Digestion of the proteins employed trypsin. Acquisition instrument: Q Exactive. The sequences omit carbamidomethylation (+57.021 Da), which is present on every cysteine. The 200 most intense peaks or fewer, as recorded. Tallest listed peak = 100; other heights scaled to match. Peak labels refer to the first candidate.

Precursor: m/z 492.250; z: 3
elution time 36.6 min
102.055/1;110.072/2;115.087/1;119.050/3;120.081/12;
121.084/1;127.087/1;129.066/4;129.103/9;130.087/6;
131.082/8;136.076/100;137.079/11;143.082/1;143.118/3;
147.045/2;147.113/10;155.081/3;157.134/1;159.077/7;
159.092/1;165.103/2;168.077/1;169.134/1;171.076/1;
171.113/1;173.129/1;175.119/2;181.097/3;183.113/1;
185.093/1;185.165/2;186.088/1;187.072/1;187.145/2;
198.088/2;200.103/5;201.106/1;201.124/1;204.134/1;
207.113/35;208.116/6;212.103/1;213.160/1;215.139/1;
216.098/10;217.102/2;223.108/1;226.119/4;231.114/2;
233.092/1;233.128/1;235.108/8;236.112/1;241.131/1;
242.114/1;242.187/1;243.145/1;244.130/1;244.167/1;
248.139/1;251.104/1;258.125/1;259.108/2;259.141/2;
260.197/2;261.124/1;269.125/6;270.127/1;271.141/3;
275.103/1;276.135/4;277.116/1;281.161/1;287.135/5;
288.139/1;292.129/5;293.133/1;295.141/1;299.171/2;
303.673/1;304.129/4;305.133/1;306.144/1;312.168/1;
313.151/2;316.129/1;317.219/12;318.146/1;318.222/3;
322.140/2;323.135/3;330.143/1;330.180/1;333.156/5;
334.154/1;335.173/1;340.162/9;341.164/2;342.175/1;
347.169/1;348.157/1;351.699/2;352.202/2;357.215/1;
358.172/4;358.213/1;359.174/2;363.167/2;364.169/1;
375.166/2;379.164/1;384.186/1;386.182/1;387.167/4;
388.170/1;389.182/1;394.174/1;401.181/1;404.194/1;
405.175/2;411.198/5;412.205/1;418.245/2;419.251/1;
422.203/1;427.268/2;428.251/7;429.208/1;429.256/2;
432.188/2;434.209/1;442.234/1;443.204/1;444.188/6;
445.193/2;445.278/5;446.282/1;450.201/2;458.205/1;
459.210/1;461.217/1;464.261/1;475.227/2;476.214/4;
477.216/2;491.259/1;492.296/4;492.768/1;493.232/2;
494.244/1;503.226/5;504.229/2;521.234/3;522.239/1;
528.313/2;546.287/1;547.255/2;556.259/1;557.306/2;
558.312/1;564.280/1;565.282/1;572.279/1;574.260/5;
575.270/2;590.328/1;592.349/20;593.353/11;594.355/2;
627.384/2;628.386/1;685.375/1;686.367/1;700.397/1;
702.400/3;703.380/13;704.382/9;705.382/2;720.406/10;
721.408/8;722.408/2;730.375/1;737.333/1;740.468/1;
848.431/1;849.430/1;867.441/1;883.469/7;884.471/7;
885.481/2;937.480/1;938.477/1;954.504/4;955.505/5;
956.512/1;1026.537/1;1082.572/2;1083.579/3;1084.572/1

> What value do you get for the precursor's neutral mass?
Using (m/z − 1.00728) × 3, the mass is 1473.728 Da.

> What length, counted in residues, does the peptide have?
The peptide has 14 residues.

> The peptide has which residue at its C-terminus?
Lysine, written K.

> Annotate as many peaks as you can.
[(147.113, "y1"), (260.197, "y2"), (317.219, "y3"), (445.278, "y4"), (592.349, "y5"), (720.406, "y6"), (883.469, "y7"), (442.234, "y7^2"), (954.504, "y8"), (1082.572, "y10"), (235.108, "b2"), (322.140, "b3"), (450.201, "b5"), (521.234, "b6"), (129.103, "y1-H2O"), (130.087, "y1-NH3"), (242.187, "y2-H2O"), (427.268, "y4-H2O"), (428.251, "y4-NH3"), (703.380, "y6-NH3"), (937.480, "y8-NH3"), (304.129, "b3-H2O"), (375.166, "b4-H2O"), (432.188, "b5-H2O"), (503.226, "b6-H2O"), (574.260, "b7-H2O"), (737.333, "b8-H2O"), (207.113, "a2"), (422.203, "a5"), (115.087, "int(AA-CO)"), (129.066, "int(AG)"), (131.082, "int(SA-CO)"), (143.082, "int(AA)"), (143.118, "int(GL-CO)"), (159.077, "int(SA)"), (171.113, "int(GL)"), (186.088, "int(QG)"), (198.088, "int(SAG-H2O)"), (200.103, "int(AGA)"), (216.098, "int(SAG)"), (223.108, "int(YS-CO)"), (233.092, "int(YS-H2O)"), (248.139, "int(QF-CO)"), (251.104, "int(YS)"), (271.141, "int(AGAA)"), (276.135, "int(QF)"), (287.135, "int(SAGA)"), (292.129, "int(YQ)"), (299.171, "int(QGL)"), (306.144, "int(AAY)"), (333.156, "int(FQG)"), (363.167, "int(AYQ)"), (379.164, "int(YSAG)"), (404.194, "int(QFQ)"), (461.217, "int(QFQG)"), (120.081, "imm F"), (136.076, "imm Y"), (121.084, "imm F M+1"), (137.079, "imm Y M+1"), (201.106, "int(AGA) M+1"), (208.116, "a2 M+1"), (217.102, "int(SAG) M+1"), (236.112, "b2 M+1"), (288.139, "int(SAGA) M+1"), (293.133, "int(YQ) M+1"), (305.133, "b3-H2O M+1"), (318.222, "y3 M+1"), (364.169, "int(AYQ) M+1"), (429.256, "y4-NH3 M+1"), (446.282, "y4 M+1"), (504.229, "b6-H2O M+1"), (522.239, "b6 M+1"), (593.353, "y5 M+1"), (594.355, "y5 M+2"), (704.382, "y6-NH3 M+1"), (705.382, "y6-NH3 M+2"), (721.408, "y6 M+1"), (722.408, "y6 M+2"), (884.471, "y7 M+1"), (885.481, "y7 M+2"), (938.477, "y8-NH3 M+1"), (955.505, "y8 M+1"), (956.512, "y8 M+2"), (1083.579, "y10 M+1")]

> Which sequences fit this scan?
AYSAGAAYQFQGLK
ID confidence: 0.99

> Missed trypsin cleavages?
It has none.

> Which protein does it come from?
Porin (WS90_08765, A0A118KKP3, Burkholderia cepacia), residues 197 to 210; it is shared, with other genes numbering 6.

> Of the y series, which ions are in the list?
y1, y2, y3, y4, y5, y6, y7, y8 and y10.

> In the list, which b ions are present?
b2, b3, b5 and b6.